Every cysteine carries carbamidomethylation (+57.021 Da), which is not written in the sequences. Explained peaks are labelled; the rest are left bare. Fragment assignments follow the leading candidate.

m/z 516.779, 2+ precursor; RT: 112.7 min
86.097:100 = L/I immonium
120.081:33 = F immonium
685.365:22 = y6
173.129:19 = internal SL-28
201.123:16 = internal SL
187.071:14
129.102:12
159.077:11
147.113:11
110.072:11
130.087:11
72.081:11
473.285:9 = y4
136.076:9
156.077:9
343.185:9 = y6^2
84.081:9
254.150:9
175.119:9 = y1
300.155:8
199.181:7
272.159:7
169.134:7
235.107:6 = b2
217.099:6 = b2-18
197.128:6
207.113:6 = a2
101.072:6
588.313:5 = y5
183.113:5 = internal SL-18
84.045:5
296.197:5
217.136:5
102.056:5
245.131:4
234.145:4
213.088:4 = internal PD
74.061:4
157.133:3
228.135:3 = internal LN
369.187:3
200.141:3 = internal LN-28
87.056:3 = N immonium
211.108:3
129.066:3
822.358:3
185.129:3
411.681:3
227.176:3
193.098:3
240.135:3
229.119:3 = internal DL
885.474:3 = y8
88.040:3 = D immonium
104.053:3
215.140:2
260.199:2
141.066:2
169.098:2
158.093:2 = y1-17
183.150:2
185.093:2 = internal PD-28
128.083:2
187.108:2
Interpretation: FSLPDLNAR
Confidence: very high
Modifications: none; Calculated monoisotopic mass: 1031.5400 Da; Intensity explained: 53%; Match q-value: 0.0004; Protein: Tat-binding homolog 7 (lex-1, P54816); Measured neutral mass: 1031.543 Da; Order taken from the database: L6-A8

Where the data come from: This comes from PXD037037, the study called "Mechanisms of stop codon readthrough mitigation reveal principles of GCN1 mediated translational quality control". The study covers Caenorhabditis elegans and Homo sapiens. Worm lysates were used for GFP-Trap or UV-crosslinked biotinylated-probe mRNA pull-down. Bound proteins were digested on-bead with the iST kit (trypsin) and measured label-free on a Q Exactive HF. Peptides were produced with trypsin as the protease. The spectra come from Q Exactive HF, and fragmentation was by HCD.